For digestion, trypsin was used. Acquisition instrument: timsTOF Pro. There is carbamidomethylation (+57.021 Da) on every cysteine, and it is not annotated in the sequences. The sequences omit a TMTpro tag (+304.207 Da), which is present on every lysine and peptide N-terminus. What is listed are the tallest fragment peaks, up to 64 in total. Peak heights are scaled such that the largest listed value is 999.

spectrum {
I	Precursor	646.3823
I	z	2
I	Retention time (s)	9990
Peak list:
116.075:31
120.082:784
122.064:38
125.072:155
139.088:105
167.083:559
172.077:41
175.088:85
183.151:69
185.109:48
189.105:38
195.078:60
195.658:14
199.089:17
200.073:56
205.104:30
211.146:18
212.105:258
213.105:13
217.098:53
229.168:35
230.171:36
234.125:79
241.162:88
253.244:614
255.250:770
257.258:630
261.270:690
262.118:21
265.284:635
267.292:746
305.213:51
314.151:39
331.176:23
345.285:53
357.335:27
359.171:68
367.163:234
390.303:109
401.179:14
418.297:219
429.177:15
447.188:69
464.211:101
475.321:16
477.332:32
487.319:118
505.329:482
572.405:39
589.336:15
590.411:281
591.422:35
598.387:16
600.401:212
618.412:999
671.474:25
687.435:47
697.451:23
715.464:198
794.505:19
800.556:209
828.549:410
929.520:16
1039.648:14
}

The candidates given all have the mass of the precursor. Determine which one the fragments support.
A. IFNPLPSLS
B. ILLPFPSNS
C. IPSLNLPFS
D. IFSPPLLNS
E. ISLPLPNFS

ISLPLPNFS, listed as E. Compare the matched b and y ions: 1 for A, 1 for B, 3 for C, 1 for D and 8 for E.

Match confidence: 99%
Peak labels:
* 120.082 = imm(F)
* 305.213 = cleaved tag
* 359.171 = internal-PNF
* 367.163 = y3
* 390.303 = a1
* 418.297 = b1
* 447.188 = y4-NH3
* 464.211 = y4
* 477.332 = a2
* 487.319 = b2-H2O
* 505.329 = b2
* 600.401 = b3-H2O
* 618.412 = b3
* 697.451 = b4-H2O
* 715.464 = b4
* 800.556 = a5
* 828.549 = b5
* 1039.648 = b7